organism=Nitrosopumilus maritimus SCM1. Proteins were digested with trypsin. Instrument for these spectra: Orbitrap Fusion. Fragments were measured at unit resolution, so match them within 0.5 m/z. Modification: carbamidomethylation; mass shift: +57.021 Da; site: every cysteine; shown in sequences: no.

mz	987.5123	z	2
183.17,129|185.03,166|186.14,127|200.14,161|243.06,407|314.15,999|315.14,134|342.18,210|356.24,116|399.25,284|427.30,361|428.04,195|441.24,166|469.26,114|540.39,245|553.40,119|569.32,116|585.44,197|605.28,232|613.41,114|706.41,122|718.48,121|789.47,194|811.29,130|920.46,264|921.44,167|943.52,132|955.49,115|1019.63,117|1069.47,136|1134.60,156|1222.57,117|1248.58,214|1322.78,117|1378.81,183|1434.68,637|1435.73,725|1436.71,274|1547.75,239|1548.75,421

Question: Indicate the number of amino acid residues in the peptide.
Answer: Peptide length = 18 residues.

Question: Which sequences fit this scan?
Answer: IEAILGENDVMAISEELK - confident, 99%

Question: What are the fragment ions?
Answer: b2 (243.06), b3 (314.15), a4 (399.25), b4 (427.30), b5 (540.39), a6 (569.32), y5 (605.28), y6 (718.48), y7 (789.47), y8 (920.46), y8+i (921.44), b9 (955.49), y9 (1019.63), y10 (1134.60), y11 (1248.58), y13 (1434.68), y14 (1547.75)